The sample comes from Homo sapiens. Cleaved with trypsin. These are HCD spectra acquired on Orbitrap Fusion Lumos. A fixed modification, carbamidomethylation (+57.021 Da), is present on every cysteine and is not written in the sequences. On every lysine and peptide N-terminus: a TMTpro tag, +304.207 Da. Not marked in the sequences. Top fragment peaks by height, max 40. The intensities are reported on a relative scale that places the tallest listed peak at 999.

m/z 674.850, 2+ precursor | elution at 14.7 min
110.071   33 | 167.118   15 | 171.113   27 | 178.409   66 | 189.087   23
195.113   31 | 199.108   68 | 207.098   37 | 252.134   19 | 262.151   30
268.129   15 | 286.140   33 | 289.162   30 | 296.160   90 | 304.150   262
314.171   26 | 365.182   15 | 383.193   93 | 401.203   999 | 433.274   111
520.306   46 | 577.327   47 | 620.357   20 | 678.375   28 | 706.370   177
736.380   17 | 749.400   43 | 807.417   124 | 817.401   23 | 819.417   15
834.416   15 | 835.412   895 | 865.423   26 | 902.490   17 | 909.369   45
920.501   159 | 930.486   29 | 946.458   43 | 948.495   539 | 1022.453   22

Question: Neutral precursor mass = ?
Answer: It comes to 1347.685 Da, via (m/z − 1.00728) × 2.

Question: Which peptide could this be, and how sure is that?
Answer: QSGEELPPTS
Estimated confidence: 99%

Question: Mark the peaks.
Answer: {"y2": 207.10, "y3": 304.15, "y4": 401.20, "b1": 433.27, "b2": 520.31, "b3": 577.33, "b4": 706.37, "b5": 835.41, "b6": 948.50, "y2-H2O": 189.09, "y3-H2O": 286.14, "y4-H2O": 383.19, "b5-H2O": 817.40, "b6-H2O": 930.49, "a4": 678.38, "a5": 807.42, "a6": 920.50, "int. PP-CO": 167.12, "int. PT-CO": 171.11, "int. PP": 195.11, "int. PT": 199.11, "int. PPT": 296.16}

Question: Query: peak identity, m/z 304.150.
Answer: The ion y3 accounts for m/z 304.150: the last 3 residues (PTS), charge 1+.

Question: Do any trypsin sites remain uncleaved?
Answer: No.

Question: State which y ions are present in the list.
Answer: y2, y3 and y4.

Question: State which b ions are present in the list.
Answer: b1, b2, b3, b4, b5 and b6.